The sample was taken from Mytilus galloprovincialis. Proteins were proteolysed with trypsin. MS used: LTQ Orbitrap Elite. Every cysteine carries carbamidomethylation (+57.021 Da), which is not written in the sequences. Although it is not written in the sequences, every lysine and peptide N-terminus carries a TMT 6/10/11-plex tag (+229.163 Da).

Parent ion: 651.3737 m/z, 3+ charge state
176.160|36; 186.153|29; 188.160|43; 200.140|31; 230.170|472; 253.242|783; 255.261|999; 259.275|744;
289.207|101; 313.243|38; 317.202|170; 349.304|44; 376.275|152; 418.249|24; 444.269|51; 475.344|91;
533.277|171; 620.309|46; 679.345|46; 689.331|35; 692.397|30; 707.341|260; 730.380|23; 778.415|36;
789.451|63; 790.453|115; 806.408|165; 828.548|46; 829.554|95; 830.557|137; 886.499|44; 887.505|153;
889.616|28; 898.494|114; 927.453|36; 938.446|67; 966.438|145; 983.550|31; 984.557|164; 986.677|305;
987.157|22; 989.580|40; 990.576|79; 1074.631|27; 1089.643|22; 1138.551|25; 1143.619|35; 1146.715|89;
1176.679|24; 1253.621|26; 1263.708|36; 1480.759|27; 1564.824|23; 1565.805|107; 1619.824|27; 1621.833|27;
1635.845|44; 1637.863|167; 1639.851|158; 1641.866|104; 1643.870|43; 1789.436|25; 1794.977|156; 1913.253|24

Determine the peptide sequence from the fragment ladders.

A neutral mass of 1951.099 Da follows from the precursor at m/z 651.3737 with charge 3+.

y series, C-terminal residue first, counted from water plus a proton (19.018):
y1 376.275: +357.257 = K(+229.16)
y2 475.344: +99.069 = V
y4 889.616: +414.272 = a gap that may be G + K(+229.16) (this step gives no order)
y5 986.677: +97.061 = P
y6 1146.715: +160.038 = C(+57.02)
Step from the last y ion to MH+: 805.39 = residues not identified by this step

b ladder, read from the N-terminal end, beginning with a proton (1.007):
b1 317.202: +316.195 = S with the terminal +229.16
b2 418.249: +101.047 = T
b3 533.277: +115.028 = D
b4 620.309: +87.032 = S
b5 707.341: +87.032 = S
b6 806.408: +99.067 = V
b7 966.438: +160.030 = C(+57.02)

The steps fix STDSSVCP<gap 414.272>VK, where a mass stands for residues that they leave open.

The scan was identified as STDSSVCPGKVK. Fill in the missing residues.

Gap 414.272 -> GK(tmt) (414.279)
Total: 1951.102 Da calculated, 1951.099 Da from the precursor.

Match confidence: 99%
Assignments: 376.28 y1; 475.34 y2; 889.62 y4; 986.68 y5; 1146.72 y6; 317.20 b1; 418.25 b2; 533.28 b3; 620.31 b4; 707.34 b5; 806.41 b6; 966.44 b7; 689.33 b5-H2O; 730.38 b10-H2O(2+); 289.21 a1; 679.35 a5; 778.42 a6; 938.45 a7; 230.17 whole tag